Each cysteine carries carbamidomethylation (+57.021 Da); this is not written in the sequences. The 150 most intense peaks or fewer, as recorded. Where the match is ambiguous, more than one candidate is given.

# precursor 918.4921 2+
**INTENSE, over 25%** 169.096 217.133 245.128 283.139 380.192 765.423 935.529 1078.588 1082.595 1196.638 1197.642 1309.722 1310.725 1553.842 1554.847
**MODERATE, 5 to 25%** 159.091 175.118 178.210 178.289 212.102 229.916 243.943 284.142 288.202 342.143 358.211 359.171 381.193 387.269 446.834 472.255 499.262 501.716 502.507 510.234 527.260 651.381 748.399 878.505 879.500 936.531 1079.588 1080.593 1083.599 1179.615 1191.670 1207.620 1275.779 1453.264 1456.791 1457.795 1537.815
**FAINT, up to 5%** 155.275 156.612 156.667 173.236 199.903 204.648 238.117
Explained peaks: [(175.118, "y1 +R"), (288.202, "y2 +I"), (387.269, "y3 +V"), (651.381, "y5 +TY"), (765.423, "y6 +N"), (878.505, "y7 +I"), (935.529, "y8 +G"), (1082.595, "y9 +F"), (1196.638, "y10 +N"), (1309.722, "y11 +L"), (1456.791, "y12 +F"), (1553.842, "y13 +P"), (169.096, "b2 +[+26.0157]-AA"), (283.139, "b3 +N"), (380.192, "b4 +P"), (527.260, "b5 +F"), (748.399, "y6-NH3"), (1179.615, "y10-NH3"), (510.234, "b5-NH3"), (499.262, "a5"), (212.102, "internal NP"), (217.133, "internal PF-CO"), (245.128, "internal PF"), (358.211, "internal PFL"), (359.171, "internal NPF"), (472.255, "internal NPFL"), (284.142, "b3 13C"), (381.193, "b4 13C"), (936.531, "y8 13C"), (1083.599, "y9 13C"), (1197.642, "y10 13C"), (1310.725, "y11 13C"), (1457.795, "y12 13C"), (1554.847, "y13 13C")]
Leading candidate: [+26.0157]-AANPFLNFGINTYVIR [0.90]
Modified residues: an acetaldehyde adduct on the N-terminus
Precursor mass error: -1.8 ppm
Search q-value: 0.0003
Neutral mass: 1834.970 Da

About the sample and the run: The specimen is from Flavobacterium johnsoniae UW101. Sample details: strain: UW101; extract: SDS-PAGE gel bands, trypsin digest. Peptides were produced with trypsin as the protease. Instrument for these spectra: Orbitrap Fusion Lumos.